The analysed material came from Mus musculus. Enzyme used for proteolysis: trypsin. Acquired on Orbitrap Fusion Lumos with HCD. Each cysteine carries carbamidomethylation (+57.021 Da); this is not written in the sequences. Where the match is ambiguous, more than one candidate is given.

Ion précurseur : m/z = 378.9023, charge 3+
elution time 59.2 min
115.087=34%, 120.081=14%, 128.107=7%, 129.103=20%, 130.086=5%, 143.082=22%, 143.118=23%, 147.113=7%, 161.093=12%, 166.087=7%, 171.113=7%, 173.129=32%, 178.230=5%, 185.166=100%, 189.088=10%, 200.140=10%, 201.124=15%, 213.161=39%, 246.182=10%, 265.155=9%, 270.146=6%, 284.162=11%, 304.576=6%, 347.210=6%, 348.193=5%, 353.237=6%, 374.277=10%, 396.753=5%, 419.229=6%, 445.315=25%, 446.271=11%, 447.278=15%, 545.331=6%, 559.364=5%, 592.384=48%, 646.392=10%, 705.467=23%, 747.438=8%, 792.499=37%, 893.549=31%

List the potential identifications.
AAVTSLFAKVK, 0.99

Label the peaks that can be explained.
115.087 [a2], 120.081 [imm(F)], 129.103 [y1-H2O], 130.086 [y1-NH3], 143.082 [b2], 143.118 [internal AV-CO], 147.113 [y1], 161.093 [internal TS-CO], 171.113 [internal AV], 173.129 [internal VT-CO], 189.088 [internal TS], 200.140 [internal AK], 201.124 [internal VT], 246.182 [y2], 347.210 [internal FAK], 348.193 [internal SLF], 353.237 [y6++], 374.277 [y3], 396.753 [y7++], 419.229 [internal SLFA], 445.315 [y4], 447.278 [y8++], 592.384 [y5], 705.467 [y6], 792.499 [y7], 893.549 [y8]

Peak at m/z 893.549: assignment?
The peak at m/z 893.549 belongs to y8, i.e. the last 8 residues (TSLFAKVK), charge 1+.